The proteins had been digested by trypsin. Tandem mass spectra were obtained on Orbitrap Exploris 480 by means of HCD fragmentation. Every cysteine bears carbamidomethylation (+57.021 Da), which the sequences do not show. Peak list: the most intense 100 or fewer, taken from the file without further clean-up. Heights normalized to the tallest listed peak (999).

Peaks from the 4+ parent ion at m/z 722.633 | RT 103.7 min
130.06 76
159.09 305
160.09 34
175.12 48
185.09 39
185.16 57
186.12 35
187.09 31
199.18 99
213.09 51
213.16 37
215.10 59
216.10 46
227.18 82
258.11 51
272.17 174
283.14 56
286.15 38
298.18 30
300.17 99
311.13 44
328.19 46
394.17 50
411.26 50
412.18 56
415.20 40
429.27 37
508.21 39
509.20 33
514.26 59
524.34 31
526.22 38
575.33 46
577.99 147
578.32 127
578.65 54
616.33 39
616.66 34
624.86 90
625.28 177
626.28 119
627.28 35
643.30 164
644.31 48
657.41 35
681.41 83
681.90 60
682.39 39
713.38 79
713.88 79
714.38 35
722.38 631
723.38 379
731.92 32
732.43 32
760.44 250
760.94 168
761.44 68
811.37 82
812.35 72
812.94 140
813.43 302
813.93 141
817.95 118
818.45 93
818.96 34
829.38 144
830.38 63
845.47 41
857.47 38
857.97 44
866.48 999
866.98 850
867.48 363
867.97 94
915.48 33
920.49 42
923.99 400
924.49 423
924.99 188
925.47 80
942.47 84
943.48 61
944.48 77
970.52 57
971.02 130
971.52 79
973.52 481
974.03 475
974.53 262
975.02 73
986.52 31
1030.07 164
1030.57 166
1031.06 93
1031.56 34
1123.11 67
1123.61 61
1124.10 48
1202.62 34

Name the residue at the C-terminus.
Arginine, i.e. R.

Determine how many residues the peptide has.
It contains 27 residues.

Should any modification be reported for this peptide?
No, none.

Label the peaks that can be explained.
y1 (175.12); y10(2+) (575.33); y11(2+) (624.86); y12(2+) (681.41); y13(2+) (731.92); y14(2+) (760.44); y15(2+) (817.95); y16(2+) (866.48); y16(3+) (577.99); y17(2+) (923.99); y17(3+) (616.33); y18(2+) (973.52); y19(2+) (1030.07); y20(2+) (1123.11); b3 (258.11); b7 (643.30); b8 (829.38); b9 (942.47); y16-H2O(2+) (857.47); y16-NH3(2+) (857.97); y17-NH3(2+) (915.48); b4-H2O (311.13); b5-H2O (412.18); b6-H2O (526.22); b8-H2O (811.37); b8-NH3 (812.35); int DP-CO (185.09); int IV-CO (185.16); int IL-CO (199.18); int DP (213.09); int IV (213.16); int VD (215.10); int TN (216.10); int IL (227.18); int WI-CO (272.17); int WI (300.17); int IVD (328.19); int WIVD (514.26); imm W (159.09); imm W+i (160.09); y16(3+)+i (578.32); y16(3+)+2i (578.65); y17(3+)+i (616.66); b7+i (644.31); y14(2+)+i (760.94); y14(2+)+2i (761.44); y15(2+)+i (818.45); y15(2+)+2i (818.96); b8+i (830.38); y16(2+)+i (866.98); y16(2+)+2i (867.48); y16(2+)+3i (867.97); y17(2+)+i (924.49); y17(2+)+2i (924.99); y18(2+)+i (974.03); y18(2+)+2i (974.53); y18(2+)+3i (975.02); y19(2+)+i (1030.57); y19(2+)+2i (1031.06); y19(2+)+3i (1031.56); y20(2+)+i (1123.61); y20(2+)+2i (1124.10)

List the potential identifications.
EGAATNVWIVDPDGTLVTRPAEHGILR
Assignment confidence: 99%

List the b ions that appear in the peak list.
b3, b7, b8 and b9.

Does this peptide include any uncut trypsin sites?
The peptide contains none.

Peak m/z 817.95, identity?
The peak at m/z 817.95 comes from y15(2+), that is, the last 15 residues (DGTLVTRPAEHGILR), charge 2+.

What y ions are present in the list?
y1, y10, y11, y12, y13, y14, y15, y16, y17, y18, y19 and y20.